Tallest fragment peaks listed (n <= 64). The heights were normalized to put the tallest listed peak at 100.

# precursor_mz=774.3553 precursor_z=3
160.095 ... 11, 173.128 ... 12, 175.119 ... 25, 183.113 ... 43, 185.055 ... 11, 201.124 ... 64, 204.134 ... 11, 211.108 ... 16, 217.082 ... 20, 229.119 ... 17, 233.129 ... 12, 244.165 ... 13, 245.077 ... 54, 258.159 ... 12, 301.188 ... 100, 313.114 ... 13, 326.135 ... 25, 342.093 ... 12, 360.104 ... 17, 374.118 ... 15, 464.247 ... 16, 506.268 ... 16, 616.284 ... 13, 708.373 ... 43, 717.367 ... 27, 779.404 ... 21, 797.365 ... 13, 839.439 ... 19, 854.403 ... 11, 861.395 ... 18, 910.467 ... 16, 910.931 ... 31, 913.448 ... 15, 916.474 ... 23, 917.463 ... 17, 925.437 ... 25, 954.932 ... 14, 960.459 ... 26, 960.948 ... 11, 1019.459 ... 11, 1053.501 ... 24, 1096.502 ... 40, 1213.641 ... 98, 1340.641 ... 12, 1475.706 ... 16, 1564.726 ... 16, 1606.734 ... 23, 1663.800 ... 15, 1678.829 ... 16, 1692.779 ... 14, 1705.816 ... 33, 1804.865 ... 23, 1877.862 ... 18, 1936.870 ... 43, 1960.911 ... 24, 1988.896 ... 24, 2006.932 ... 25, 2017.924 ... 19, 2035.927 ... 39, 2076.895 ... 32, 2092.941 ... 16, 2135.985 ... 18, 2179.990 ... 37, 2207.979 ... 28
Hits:
- EVDEDEEFDPTVHAPFYPGK (very likely)
Molecular formula: C105H145N23O37
Error: +11.6 ppm
Backbone bonds with an ion: 10 of 19
Species: Sordaria macrospora
Fragment matches: 201.124 [a2], 204.134 [y2], 211.108 [b2-H2O], 229.119 [b2], 301.188 [y3], 326.135 [b3-H2O], 342.093 [DED-H2O internal], 360.104 [DED internal], 374.118 [EDE internal], 464.247 [y4], 708.373 [y6], 779.404 [y7], 916.474 [y8], 1096.502 [y19++], 1213.641 [y11], 1475.706 [y13], 2092.941 [y18]

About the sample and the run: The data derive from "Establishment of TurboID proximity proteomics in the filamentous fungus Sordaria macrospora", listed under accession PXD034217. The analysed material came from Sordaria macrospora. Cleavage enzyme: trypsin. The experiment used Q Exactive HF as its mass spectrometer. Charge deconvolution was applied to those fragments whose charge was readable.